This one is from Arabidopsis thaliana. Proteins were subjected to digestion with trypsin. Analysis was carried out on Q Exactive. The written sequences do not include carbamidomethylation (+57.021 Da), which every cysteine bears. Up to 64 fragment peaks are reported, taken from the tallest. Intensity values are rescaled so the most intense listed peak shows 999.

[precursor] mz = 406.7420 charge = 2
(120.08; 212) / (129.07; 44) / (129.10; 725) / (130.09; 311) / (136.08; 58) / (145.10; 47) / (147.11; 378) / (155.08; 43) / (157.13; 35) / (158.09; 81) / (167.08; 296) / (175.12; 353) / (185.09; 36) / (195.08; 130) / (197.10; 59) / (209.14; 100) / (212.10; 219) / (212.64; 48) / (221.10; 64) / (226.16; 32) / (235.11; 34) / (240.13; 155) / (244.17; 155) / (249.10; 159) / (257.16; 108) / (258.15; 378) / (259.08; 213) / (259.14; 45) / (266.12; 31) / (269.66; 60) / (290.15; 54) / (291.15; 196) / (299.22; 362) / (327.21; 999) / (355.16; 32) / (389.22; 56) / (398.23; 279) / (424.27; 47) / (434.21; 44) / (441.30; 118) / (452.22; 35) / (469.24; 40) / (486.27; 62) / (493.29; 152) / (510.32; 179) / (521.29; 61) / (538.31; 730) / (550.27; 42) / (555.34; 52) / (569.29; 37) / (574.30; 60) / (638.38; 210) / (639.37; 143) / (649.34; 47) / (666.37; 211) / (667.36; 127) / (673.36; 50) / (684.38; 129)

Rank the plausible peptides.
* RGLPNQK, strong

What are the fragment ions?
b3 327.21, b5 538.31, y1-H2O 129.10, y2-NH3 258.15, y1 147.11, a3 299.22, y1-NH3 130.09, precursor-NH3(2+) 398.23, int PN 212.10, b6 666.37, a6 638.38, a5 510.32, y2-H2O 257.16, y4 486.27, b5-NH3 521.29, b5(2+) 269.66, b2-NH3 197.10, y3 389.22, b4(2+) 212.64, b6-NH3 649.34, b4 424.27, y4-NH3 469.24

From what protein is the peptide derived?
Probable pectinesterase/pectinesterase inhibitor 44 (PME44, Q9SMY7), residues 380 to 386 (shared; other genes: 3).

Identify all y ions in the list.
y1, y3 and y4.

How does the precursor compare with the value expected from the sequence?
m/z calculated: 406.7405. Resulting error: +3.7 ppm.

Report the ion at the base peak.
The m/z 327.21 peak is b3, meaning the first 3 residues (RGL), charge 1+.